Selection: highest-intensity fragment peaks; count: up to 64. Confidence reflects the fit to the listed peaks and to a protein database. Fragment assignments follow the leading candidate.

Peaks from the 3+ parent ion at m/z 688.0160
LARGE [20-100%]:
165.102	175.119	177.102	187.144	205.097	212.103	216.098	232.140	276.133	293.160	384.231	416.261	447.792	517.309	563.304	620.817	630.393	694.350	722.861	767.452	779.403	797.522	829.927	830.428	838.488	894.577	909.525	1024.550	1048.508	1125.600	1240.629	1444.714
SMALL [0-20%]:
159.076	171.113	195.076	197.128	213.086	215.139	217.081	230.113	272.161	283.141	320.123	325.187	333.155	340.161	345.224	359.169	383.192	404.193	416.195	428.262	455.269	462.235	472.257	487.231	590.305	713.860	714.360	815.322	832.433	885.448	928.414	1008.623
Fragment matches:
y(1): 175.119
y(2): 232.140
y(3): 345.224
y(4): 416.261
y(5): 517.309
y(6): 630.393
y(7): 767.452
y(7)(2+): 384.231
y(8): 838.488
y(9): 909.525
y(9)(2+): 455.269
y(10): 1024.550
y(11): 1125.600
y(11)(2+): 563.304
y(12): 1240.629
y(12)(2+): 620.817
y(13)(2+): 694.350
y(14): 1444.714
y(14)(2+): 722.861
y(15)(2+): 779.403
y(16)(2+): 829.927
b(3): 276.133
b(4): 404.193
y(14)-H2O(2+): 713.860
y(17)-NH3(2+): 885.448
b(5)-H2O: 487.231
int. GF-CO: 177.102
int. TL-CO: 187.144
int. TL-H2O: 197.128
int. GF: 205.097
int. QT-H2O: 212.103
int. TL: 215.139
int. DT: 217.081
int. QT: 230.113
int. GFD: 320.123
int. GFQ: 333.155
y(14)-H2O(2+) 13C: 714.360
y(16)(2+) 13C: 830.428
Best candidate: AGFQTLGFDTDAAHITALGR
Estimated confidence: very strong
Share of listed intensity explained: 73%
Bonds covered: 17 of 19
Species: Ruegeria pomeroyi
Measured neutral mass: 2061.026 Da
Another precursor seems to contribute: VATSVGDVVGPANPPLVTLVR/3 at m/z 687.73, with b(2) 171.113, b(3) 272.161, y(7) 797.522, y(8) 894.577, y(9) 1008.623

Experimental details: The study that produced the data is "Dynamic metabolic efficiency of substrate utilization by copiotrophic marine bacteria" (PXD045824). The study covers Alteromonas macleodii and Ruegeria pomeroyi DSS-3. Experimental condition: strain: DSS-3; material: cells; medium: acetate. Digestion enzyme: trypsin. The spectra were recorded on Orbitrap Fusion.